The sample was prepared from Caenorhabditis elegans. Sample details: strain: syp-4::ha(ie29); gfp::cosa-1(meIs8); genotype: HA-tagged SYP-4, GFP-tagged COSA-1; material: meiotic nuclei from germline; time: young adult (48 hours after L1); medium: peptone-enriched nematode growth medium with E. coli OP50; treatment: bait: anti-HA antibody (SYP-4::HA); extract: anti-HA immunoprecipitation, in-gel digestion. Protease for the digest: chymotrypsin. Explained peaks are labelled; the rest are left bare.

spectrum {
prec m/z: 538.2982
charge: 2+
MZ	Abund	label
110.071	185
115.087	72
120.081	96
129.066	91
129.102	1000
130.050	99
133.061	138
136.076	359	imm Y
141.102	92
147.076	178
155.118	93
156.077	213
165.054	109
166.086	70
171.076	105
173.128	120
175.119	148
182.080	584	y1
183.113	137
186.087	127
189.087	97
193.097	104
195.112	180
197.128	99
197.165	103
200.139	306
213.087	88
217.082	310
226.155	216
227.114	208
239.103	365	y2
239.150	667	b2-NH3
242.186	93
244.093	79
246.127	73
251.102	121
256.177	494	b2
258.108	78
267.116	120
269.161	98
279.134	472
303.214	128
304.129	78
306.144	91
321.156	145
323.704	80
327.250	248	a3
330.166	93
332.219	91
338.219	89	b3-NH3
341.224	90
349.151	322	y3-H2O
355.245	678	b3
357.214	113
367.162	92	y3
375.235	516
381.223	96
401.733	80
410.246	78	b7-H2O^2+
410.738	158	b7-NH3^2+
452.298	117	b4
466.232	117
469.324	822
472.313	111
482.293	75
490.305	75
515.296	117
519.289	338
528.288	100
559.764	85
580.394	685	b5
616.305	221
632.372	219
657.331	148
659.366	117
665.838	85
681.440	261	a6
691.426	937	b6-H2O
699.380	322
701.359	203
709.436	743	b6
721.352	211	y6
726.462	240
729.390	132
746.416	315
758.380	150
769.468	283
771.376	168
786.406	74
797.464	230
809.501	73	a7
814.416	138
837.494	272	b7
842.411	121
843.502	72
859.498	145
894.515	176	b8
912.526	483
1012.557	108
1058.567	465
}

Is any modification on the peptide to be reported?
No.

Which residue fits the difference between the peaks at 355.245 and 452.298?
The residue mass of proline (P) is 97.053, which matches the gap of 97.053.

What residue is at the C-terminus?
Tyrosine, Y.

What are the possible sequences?
VRVPKEQGY - firm, 99%

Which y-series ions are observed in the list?
y1, y2, y3 and y6.

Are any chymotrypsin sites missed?
The peptide contains none.

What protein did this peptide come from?
ADP/ATP translocase (ant-1.4, G5EFU2), residues 76 to 84; it is shared, with other genes numbering 1.

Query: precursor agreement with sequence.
The error is -0.3 ppm, given a calculated m/z of 538.2984.